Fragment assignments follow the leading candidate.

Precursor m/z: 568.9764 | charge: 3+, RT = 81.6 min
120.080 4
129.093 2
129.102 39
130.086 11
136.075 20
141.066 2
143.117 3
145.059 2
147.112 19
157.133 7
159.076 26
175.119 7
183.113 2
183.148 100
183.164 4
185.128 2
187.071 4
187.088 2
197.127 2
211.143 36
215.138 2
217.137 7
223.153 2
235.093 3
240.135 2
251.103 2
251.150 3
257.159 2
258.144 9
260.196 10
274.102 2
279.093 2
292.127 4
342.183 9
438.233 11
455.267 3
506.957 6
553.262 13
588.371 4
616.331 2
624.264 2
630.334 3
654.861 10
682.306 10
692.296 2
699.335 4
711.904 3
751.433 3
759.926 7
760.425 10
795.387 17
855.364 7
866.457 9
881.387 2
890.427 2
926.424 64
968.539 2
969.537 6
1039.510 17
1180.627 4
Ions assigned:
y1-H2O: 129.102
a2: 159.076
imm Y: 136.075
y1: 147.112
y1-NH3: 130.086
y2: 260.196
y11²⁺: 654.861
y13²⁺ 13C: 760.425
y7: 866.457
y13²⁺: 759.926
y13³⁺: 506.957
b2: 187.071
y10: 1180.627
y5: 588.371
y6: 751.433
Putative peptide: DAPIKADKDYSQILK (secure)
Mods: none
Calculated monoisotopic mass: 1703.9094 Da
Explained intensity: 31%
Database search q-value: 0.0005
Protein: 26S proteasome regulatory subunit RPN5 (RPN5, Q12250)
Residues: 4-18

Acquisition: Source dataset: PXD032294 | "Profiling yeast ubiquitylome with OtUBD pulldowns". Organism: Saccharomyces cerevisiae. The sample: material: whole cell lysate, affinity pulldown eluate; medium: YPD; time: mid-exponential phase. Protease for the digest: trypsin. The instrument in this experiment was Q Exactive.